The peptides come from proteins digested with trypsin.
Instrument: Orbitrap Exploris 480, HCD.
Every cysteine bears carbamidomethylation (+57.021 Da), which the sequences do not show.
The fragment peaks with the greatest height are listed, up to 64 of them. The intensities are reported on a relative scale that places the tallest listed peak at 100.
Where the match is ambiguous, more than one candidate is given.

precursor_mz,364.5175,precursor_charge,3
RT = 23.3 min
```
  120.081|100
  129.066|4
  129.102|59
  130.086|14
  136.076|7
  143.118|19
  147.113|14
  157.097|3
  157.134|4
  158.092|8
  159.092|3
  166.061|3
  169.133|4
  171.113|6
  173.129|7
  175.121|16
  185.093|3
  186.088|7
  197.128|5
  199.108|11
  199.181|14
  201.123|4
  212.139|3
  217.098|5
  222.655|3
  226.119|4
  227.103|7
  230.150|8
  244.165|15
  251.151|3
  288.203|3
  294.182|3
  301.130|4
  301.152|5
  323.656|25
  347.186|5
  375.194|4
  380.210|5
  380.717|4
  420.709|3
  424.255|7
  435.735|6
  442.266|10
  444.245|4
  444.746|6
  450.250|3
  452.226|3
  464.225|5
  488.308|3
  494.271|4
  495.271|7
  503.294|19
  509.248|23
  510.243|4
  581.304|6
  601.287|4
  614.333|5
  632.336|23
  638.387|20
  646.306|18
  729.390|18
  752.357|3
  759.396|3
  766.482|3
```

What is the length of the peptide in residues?
Number of residues: 9.

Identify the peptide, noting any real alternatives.
1) FNALHGYNR, probability 0.99

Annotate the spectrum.
120.081 imm F, 136.076 imm Y, 158.092 y(1)-NH3, 175.121 y(1), 323.656 y(5) 2+, 452.226 y(3), 464.225 y(8)-NH3 2+, 509.248 y(4), 646.306 y(5), 759.396 y(6)

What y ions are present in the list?
y1, y3, y4, y5 and y6.

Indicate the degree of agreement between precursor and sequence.
Computed m/z 364.5176, giving -0.1 ppm error.

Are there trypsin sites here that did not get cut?
Zero.